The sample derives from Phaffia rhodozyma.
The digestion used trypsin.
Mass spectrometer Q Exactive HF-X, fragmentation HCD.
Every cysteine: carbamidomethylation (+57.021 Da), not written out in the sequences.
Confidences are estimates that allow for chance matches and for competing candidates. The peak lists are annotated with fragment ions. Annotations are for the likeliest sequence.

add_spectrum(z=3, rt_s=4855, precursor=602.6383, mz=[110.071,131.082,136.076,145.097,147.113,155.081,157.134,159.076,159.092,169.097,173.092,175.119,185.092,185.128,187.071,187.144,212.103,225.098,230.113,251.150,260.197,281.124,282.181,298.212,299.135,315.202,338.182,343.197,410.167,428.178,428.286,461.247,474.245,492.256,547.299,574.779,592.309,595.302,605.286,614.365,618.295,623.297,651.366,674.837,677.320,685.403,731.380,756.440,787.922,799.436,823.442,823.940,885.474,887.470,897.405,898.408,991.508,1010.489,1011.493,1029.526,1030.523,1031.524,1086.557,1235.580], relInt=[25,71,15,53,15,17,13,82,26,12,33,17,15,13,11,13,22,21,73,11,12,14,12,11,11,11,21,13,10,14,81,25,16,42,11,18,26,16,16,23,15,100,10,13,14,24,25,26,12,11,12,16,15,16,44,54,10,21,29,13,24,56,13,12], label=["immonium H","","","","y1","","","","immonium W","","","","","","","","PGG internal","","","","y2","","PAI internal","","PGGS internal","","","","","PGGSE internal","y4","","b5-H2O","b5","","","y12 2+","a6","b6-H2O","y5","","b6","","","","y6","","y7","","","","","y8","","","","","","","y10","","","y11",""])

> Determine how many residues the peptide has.
18 residues.

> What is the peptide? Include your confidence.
{"HGPSLMPGGSEAAWPAIK": "99%"}
Apparently also in the isolation window: SAALLLSHLGYTDQASR [z=3] - b2 = 159.076; y1 = 175.119; b3 = 230.113; b4 = 343.197; y4 = 461.247; y6 = 677.320; y8 = 897.405; y9 = 1010.489